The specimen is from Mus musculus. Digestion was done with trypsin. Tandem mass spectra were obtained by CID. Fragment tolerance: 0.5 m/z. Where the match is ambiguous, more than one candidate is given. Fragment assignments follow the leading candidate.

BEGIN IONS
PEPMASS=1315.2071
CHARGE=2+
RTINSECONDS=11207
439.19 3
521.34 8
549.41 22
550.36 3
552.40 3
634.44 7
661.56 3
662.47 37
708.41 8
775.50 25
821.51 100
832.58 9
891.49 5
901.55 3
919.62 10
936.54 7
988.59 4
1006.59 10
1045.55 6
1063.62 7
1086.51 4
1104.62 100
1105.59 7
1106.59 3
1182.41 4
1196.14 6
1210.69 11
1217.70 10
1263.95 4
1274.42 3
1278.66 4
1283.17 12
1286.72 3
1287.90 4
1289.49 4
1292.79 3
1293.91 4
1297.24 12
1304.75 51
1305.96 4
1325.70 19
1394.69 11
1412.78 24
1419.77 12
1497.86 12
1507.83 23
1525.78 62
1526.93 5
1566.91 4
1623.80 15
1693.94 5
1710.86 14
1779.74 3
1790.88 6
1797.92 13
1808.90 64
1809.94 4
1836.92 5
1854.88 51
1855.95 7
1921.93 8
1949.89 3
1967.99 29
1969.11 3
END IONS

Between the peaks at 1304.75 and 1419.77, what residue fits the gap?
Gap of 115.02 observed, consistent with residue mass 115.03 for aspartate (D).

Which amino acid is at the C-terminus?
R (arginine).

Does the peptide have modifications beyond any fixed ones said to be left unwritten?
Affirmative: a TMT 6/10/11-plex tag on the N-terminus.

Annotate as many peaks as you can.
y3 = 439.19, y4 = 552.40, y6 = 708.41, y7 = 821.51, y8 = 936.54, y10 = 1104.62, y11 = 1217.70, y12 = 1304.75, y13 = 1419.77, y14 = 1566.91, y15 = 1623.80, y16 = 1710.86, y17 = 1797.92, y18 = 1854.88, y19 = 1967.99, b3 = 549.41, b4 = 662.47, b5 = 775.50, b6 = 832.58, b7 = 919.62, b8 = 1006.59, b9 = 1063.62, b10 = 1210.69, b11 = 1325.70, b12 = 1412.78, b13 = 1525.78, b15 = 1693.94, b16 = 1808.90, b17 = 1921.93, y10-18 = 1086.51, y12-18 = 1286.72, y18-18 = 1836.92, b7-18 = 901.55, b8-18 = 988.59, b9-18 = 1045.55, b12-18 = 1394.69, b13-18 = 1507.83, b16-18 = 1790.88, a3 = 521.34, a7 = 891.49, a13 = 1497.86, b3 13C = 550.36, y10 13C = 1105.59, b13 13C = 1526.93, b16 13C = 1809.94, y18 13C = 1855.95, y19 13C = 1969.11

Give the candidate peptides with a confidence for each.
(tmt)-GVYIIGSSGFDSIPADLGVLYTR, probability 99%

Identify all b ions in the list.
b3, b4, b5, b6, b7, b8, b9, b10, b11, b12, b13, b15, b16 and b17.